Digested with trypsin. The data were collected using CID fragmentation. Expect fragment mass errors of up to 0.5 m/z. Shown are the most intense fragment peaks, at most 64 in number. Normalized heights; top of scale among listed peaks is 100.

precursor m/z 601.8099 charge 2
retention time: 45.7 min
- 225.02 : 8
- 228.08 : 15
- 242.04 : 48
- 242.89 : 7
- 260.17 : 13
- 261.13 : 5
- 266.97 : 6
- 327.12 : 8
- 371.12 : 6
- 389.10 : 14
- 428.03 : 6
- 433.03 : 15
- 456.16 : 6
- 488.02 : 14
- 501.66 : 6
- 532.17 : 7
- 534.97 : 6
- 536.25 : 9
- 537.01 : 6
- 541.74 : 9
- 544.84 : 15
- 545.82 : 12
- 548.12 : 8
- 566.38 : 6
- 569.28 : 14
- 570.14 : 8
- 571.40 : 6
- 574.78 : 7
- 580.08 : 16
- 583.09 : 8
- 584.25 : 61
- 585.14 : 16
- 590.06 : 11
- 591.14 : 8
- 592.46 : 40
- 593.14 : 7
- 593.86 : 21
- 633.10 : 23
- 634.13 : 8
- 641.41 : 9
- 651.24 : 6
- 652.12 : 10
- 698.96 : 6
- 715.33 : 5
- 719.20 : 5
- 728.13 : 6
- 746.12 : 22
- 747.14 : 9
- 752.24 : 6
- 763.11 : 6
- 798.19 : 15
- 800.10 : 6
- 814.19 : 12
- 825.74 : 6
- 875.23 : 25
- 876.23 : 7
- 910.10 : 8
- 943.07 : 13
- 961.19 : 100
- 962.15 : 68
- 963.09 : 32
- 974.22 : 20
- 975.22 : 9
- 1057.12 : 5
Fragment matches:
ion	m/z
b2-NH3	225.02
b2	242.04
y2	260.17
y3-H2O	371.12
y3	389.10
y4	488.02
b4-NH3	534.97
parent-H2O 2+	592.46
y5-H2O	633.10
y5	651.24
b5	715.33
y6	798.19
b6	814.19
b7	943.07
y7	961.19
y7 iso1	962.15
Leading candidate: LQYM[+15.9949]YVELK (99%)
Formula: C56H87N11O16S
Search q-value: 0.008
Neutral mass: 1201.605 Da
Order not fixed by the main ion series: L1-Q2, L8-K9